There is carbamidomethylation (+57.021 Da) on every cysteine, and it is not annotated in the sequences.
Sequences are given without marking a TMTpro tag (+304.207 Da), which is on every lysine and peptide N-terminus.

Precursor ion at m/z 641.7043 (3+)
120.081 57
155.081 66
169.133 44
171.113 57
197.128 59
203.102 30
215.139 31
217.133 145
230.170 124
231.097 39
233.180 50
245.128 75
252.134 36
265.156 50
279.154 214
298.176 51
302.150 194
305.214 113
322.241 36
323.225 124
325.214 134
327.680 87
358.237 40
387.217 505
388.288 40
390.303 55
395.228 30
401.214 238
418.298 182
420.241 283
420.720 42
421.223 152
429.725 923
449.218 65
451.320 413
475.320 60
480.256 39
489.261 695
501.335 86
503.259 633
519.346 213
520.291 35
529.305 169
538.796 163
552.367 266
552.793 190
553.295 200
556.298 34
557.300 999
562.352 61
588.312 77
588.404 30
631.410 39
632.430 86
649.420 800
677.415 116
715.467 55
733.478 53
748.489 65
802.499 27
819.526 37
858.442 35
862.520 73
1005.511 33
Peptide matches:
1) DHPFGFVAVPTK, 0.99
Modifications: only the fixed ones | Monoisotopic mass: 1922.0911 Da | Source protein: SUMO-conjugating enzyme UBC9 (Ube2i, P63281) | Residues: 19-30 | Taxon: Rattus norvegicus | Measured neutral mass: 1922.091 Da | Residues the ladder does not order: none
Fragment matches:
120.08 imm F
169.13 internal VP-CO
171.11 internal VA
197.13 internal VP
217.13 internal PF-CO
245.13 internal PF
279.15 b2++
298.18 internal VPT
302.15 internal PFG
305.21 intact tag
325.21 y3++
327.68 b3++
401.21 b4++
420.24 b1
420.72 b5-H2O++
429.73 b5++
449.22 internal PFGF
451.32 y1
503.26 b6++
529.31 a2
552.37 y2
552.79 b7++
553.30 b7++ isotope
557.30 b2
588.31 b8++
631.41 y3-H2O
649.42 y3
748.49 y4
802.50 y5-NH3
819.53 y5
858.44 b5
1005.51 b6

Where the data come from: The biological material was derived from Rattus norvegicus. Recorded for this sample: material: whole brain. Digested with trypsin. Acquired on Orbitrap Fusion with HCD.